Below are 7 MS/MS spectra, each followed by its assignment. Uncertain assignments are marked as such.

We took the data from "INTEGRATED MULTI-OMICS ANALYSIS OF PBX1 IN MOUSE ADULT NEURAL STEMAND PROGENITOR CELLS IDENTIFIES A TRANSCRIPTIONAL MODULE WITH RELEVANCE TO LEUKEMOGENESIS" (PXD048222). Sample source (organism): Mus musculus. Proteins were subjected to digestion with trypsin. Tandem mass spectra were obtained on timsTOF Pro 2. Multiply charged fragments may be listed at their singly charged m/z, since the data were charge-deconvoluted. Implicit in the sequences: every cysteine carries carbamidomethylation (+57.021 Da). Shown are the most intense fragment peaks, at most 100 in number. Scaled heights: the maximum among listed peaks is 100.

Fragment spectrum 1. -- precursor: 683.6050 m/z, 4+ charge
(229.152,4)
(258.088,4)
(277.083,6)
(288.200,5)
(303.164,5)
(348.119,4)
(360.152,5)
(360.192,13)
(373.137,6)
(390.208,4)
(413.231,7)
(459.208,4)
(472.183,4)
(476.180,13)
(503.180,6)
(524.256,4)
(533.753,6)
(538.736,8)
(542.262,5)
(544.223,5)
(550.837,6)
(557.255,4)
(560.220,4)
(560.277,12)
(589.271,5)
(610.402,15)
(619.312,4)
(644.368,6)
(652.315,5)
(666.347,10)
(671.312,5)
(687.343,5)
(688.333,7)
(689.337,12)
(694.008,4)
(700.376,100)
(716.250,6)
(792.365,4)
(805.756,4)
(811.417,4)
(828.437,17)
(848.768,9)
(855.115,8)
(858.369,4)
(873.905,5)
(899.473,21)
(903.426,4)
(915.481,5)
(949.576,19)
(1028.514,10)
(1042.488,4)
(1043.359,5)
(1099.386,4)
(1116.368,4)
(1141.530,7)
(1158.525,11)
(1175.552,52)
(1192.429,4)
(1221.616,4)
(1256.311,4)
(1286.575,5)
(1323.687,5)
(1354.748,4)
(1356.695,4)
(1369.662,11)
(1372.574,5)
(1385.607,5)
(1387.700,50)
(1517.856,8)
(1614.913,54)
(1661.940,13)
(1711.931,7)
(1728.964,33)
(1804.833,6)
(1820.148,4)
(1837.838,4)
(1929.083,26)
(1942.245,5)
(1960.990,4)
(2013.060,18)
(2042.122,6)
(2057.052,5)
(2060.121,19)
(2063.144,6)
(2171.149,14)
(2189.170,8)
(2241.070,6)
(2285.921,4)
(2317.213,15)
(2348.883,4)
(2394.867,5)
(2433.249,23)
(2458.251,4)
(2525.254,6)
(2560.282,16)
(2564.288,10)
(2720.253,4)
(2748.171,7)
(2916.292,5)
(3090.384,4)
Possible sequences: {"AVEDEQMTVNPPEKVDPELPKPLR": 0.90}
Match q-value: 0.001
Fragment assignments:
1614.913 y(14)
1728.964 y(15)
1929.083 y(17)
2060.121 y(18)
949.576 y(8)
610.402 y(5)
2317.213 y(20)
2171.149 y(19)-NH3
666.347 int. PPEKVD
1517.856 y(13)
1711.931 y(15)-NH3
373.137 int. DEQ
2042.122 y(18)-H2O
544.223 b(5)
288.200 y(2)
811.417 y(21)(3+)

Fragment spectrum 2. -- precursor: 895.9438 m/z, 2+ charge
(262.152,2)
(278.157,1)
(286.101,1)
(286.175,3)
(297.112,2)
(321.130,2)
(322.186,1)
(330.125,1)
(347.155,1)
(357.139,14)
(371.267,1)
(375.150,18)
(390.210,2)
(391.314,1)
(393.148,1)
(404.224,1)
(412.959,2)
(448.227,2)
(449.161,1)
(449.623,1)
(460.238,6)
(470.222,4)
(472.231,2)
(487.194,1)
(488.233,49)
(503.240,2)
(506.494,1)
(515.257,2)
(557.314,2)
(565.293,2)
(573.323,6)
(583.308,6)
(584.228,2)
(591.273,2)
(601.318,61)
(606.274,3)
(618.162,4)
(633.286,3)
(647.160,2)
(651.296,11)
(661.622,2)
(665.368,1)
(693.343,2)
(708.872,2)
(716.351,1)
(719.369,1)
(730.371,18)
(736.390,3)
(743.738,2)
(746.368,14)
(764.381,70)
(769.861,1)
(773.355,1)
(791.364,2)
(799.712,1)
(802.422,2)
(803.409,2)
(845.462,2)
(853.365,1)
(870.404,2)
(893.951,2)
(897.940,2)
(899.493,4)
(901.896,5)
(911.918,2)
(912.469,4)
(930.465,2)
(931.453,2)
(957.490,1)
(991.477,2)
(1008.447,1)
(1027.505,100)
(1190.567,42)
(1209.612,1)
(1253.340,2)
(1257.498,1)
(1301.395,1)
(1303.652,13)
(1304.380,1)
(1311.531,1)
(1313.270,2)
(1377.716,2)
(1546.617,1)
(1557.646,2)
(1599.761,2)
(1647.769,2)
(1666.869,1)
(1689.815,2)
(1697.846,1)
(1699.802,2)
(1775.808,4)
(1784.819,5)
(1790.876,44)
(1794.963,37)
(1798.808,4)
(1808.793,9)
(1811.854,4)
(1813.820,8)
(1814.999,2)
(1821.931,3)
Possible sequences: {"SDTAIIYPEAPEELSR": 0.90}
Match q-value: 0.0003
Fragment assignments:
1027.505 y(9)
764.381 b(7)
601.318 b(6)
488.233 b(5)
1790.876 prec
1190.567 y(10)
375.150 b(4)
730.371 y(6)
746.368 b(7)-H2O
357.139 b(4)-H2O
1303.652 y(11)
583.308 b(6)-H2O
460.238 a(5)
573.323 a(6)
470.222 b(5)-H2O
736.390 a(7)
286.175 int. TAI
708.872 y(12)(2+)
262.152 y(2)
347.155 a(4)
286.101 b(3)-H2O

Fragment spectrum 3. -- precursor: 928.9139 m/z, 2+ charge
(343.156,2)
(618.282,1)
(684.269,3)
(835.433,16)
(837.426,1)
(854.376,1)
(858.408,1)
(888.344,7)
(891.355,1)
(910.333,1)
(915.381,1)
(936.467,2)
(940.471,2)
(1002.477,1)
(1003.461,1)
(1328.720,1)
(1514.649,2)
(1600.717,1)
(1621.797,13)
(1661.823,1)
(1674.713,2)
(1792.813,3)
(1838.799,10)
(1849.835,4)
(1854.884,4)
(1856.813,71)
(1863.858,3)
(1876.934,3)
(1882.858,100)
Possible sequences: {"QDVFQGQEAAVM(+15.99)M(+15.99)DQK": 0.90}
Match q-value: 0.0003
Fragment assignments:
1856.813 prec
684.269 y(5)
343.156 b(3)
1514.649 y(13)
915.381 b(8)-NH3
618.282 b(5)
854.376 y(7)
1003.461 b(9)

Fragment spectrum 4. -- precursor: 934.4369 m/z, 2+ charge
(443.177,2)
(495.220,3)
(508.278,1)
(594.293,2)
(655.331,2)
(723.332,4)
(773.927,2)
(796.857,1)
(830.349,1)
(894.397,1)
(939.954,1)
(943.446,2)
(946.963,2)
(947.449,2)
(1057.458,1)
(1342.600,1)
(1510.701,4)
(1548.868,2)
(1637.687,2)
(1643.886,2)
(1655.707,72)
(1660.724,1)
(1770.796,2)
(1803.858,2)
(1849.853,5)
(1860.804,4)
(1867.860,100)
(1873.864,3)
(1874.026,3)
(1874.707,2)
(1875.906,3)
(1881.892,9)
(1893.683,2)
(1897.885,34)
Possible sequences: {"VLPSEEDDFLEVNSM(+15.99)K": 0.90}
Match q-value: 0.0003
Fragment assignments:
1867.860 prec
1655.707 y(14)
723.332 y(6)
495.220 y(4)
594.293 y(5)
1637.687 y(14)-H2O
443.177 int. PSEE
655.331 b(6)
1342.600 y(11)
508.278 b(5)-H2O

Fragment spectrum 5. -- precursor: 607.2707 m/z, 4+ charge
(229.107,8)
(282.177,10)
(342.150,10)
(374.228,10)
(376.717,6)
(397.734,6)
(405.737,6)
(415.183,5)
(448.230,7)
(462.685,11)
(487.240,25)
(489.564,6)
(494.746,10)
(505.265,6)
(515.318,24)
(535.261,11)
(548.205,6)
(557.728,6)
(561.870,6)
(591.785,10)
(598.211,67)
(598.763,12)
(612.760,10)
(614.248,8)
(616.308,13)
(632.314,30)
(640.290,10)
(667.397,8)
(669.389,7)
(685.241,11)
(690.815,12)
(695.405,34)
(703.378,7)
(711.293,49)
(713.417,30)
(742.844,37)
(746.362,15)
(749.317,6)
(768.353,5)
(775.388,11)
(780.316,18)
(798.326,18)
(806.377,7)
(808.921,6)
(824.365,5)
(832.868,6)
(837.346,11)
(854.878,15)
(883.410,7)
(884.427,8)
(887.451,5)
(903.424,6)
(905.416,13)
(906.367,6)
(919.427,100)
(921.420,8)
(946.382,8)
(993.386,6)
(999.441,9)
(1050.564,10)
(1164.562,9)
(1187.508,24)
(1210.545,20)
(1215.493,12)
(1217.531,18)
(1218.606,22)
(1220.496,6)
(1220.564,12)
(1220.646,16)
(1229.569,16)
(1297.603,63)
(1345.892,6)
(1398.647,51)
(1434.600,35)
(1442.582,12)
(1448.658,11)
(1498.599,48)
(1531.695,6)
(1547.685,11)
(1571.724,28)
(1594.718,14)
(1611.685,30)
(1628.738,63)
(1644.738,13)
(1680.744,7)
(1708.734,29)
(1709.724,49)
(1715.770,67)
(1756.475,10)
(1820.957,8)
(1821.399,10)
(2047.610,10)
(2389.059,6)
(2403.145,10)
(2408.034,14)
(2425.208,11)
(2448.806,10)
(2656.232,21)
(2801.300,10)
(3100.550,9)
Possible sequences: {"SDHEELSGSSTNLADHNPSSWR": 0.99}
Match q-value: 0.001
Fragment assignments:
1715.770 y(16)
598.211 b(5)
1628.738 y(15)
711.293 b(6)
742.844 y(13)(2+)
632.314 y(5)
1571.724 y(14)
798.326 b(7)
780.316 b(7)-H2O
746.362 y(6)
690.815 y(12)-NH3(2+)
462.685 b(9)-H2O(2+)
535.261 y(4)
591.785 y(10)(2+)
640.290 y(11)-NH3(2+)
1164.562 y(10)-H2O
448.230 y(3)
883.410 y(7)

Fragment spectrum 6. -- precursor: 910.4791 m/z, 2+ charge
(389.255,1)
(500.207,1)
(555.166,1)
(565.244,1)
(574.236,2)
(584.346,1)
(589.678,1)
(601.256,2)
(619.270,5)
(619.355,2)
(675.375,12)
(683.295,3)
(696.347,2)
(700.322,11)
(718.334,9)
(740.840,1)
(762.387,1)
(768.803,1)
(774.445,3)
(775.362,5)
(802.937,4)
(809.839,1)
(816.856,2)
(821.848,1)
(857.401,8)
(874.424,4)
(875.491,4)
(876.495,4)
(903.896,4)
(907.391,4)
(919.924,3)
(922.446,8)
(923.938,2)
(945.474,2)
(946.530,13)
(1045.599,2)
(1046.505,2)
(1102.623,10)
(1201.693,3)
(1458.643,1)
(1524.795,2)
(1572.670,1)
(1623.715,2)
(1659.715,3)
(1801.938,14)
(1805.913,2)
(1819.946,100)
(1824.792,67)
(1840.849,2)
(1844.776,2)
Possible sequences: {"NTSSQTVGVATVGTQTIR": 0.99}
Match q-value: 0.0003
Fragment assignments:
1819.946 prec
946.530 y(9)
675.375 y(6)
700.322 b(7)-H2O
1102.623 y(11)
718.334 b(7)
857.401 b(9)-NH3
775.362 b(8)
619.270 b(6)
874.424 b(9)
802.937 y(16)(2+)
876.495 y(8) iso1
875.491 y(8)
1201.693 y(12)
774.445 y(7)
1046.505 b(11)
601.256 b(6)-H2O
1045.599 y(10)
945.474 b(10)
500.207 b(5)-H2O
389.255 y(3)

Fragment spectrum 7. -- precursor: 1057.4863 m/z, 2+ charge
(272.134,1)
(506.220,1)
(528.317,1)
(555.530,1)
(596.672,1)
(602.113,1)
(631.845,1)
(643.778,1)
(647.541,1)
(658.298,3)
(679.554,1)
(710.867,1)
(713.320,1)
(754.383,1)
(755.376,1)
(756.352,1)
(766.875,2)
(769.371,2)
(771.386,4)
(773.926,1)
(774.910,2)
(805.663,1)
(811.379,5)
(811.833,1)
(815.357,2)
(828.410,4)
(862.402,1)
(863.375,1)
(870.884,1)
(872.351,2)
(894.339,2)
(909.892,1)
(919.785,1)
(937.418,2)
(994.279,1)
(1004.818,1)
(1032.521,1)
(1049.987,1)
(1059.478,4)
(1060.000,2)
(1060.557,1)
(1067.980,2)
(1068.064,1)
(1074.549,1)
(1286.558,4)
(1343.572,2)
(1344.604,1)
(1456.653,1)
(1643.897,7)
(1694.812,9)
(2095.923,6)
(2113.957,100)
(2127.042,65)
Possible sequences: {"NSLDDLLGPPSNAEGQSDER": 0.60}
Fragment assignments:
2113.957 prec
811.379 b(8)-NH3
828.410 b(8)
1286.558 y(12)
771.386 b(7)
658.298 b(6)
1343.572 y(13)
1456.653 y(14)
506.220 y(4)
643.778 y(12)(2+)